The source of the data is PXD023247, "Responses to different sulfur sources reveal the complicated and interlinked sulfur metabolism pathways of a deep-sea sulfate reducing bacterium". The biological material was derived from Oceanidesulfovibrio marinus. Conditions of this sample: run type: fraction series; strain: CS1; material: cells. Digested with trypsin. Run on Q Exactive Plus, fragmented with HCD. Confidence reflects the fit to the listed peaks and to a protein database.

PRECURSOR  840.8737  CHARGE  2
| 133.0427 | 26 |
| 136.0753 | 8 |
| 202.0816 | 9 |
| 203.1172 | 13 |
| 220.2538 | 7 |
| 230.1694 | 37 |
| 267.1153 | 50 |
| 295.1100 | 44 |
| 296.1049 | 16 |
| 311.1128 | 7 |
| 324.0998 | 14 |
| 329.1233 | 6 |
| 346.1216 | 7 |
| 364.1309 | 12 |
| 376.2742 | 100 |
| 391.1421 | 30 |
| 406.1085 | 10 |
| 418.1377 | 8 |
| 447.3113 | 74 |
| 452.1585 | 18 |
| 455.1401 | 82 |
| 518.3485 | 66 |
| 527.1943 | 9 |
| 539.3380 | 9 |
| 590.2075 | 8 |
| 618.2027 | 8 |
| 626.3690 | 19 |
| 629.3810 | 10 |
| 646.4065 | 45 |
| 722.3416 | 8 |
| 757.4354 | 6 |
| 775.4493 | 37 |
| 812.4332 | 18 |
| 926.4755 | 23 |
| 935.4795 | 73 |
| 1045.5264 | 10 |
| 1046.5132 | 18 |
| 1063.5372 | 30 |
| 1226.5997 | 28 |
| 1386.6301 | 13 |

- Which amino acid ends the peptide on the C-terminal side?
  K = lysine.

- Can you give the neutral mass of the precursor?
  It comes to 1679.733 Da, via (m/z − 1.00728) × 2.

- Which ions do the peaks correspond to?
  376.2742: y1 +K[TMT6plex], 447.3113: y2 +A, 518.3485: y3 +A, 646.4065: y4 +Q, 775.4493: y5 +E, 935.4795: y6 +C[Carbamidomethyl], 1063.5372: y7 +Q, 1226.5997: y8 +Y, 1386.6301: y9 +C[Carbamidomethyl], 295.1100: b2 +M[Oxidation]F, 455.1401: b3 +C[Carbamidomethyl], 618.2027: b4 +Y, 629.3810: y4-NH3, 757.4354: y5-H2O, 1045.5264: y7-H2O, 1046.5132: y7-NH3, 391.1421: b3-CH4SO, 267.1153: a2, 590.2075: a4, 296.1049: internal C[Carbamidomethyl]Y-CO, 324.0998: internal C[Carbamidomethyl]Y, 418.1377: internal QC[Carbamidomethyl]E, 452.1585: internal C[Carbamidomethyl]YQ, 133.0427: imm C(cam), 136.0753: imm Y, 230.1694: tag ion

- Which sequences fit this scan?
  1. M[Oxidation]FC[Carbamidomethyl]YQC[Carbamidomethyl]EQAAK[TMT6plex]: very high, 99%